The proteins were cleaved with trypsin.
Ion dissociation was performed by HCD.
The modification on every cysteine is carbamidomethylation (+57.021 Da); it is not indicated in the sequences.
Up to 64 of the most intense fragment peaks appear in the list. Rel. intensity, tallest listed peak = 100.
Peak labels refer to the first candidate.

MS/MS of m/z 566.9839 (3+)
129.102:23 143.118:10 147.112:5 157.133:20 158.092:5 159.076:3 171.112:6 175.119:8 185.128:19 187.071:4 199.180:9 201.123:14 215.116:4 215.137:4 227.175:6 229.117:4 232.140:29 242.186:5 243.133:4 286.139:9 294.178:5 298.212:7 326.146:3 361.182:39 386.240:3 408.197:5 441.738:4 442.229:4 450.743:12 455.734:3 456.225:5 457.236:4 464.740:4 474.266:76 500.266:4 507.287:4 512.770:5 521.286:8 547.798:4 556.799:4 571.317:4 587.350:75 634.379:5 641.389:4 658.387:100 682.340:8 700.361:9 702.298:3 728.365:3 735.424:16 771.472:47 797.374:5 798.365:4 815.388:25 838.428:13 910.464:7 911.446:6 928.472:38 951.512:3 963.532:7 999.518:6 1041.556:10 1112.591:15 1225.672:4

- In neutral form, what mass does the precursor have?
  1697.930 Da [(m/z − 1.00728) × 3].

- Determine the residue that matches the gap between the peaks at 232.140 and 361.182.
  Gap of 129.042 observed, consistent with residue mass 129.043 for glutamate (E).

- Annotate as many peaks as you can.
  internal LA-CO 157.133, y1-NH3 158.092, internal TG 159.076, y1 175.119, internal LA 185.128, internal GE 187.071, internal LL-CO 199.180, internal N[+0.9840]L-CO 201.123, y2-NH3 215.116, internal LE-CO 215.137, internal LL 227.175, internal N[+0.9840]L 229.117, y2 232.140, b2 242.186, internal LE 243.133, y5²⁺ 294.178, internal LLA 298.212, y3 361.182, y7²⁺ 386.240, b8²⁺ 408.197, b9-H2O²⁺ 455.734, b9-NH3²⁺ 456.225, y4-NH3 457.236, b9²⁺ 464.740, y4 474.266, b10-NH3²⁺ 512.770, b10²⁺ 521.286, b11-H2O²⁺ 547.798, b11²⁺ 556.799, b6 571.317, y5 587.350, y6 658.387, b7 700.361, y7 771.472, b8-H2O 797.374, b8-NH3 798.365, b8 815.388, b9-H2O 910.464, b9-NH3 911.446, b9 928.472, b10 1041.556, b11 1112.591, b12 1225.672

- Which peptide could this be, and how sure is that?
    LKGNTGEN[+0.9840]LLALLEGR (fairly high)
  KLGNTGEN[+0.9840]LLALLEGR (very low)
The peaks leave doubt about the order of one residue pair.

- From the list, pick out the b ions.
  b2, b6, b7, b8, b9, b10, b11 and b12.

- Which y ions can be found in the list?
  y1, y2, y3, y4, y5, y6 and y7.

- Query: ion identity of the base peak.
  At m/z 658.387: y6, corresponding to the last 6 residues (ALLEGR), charge 1+.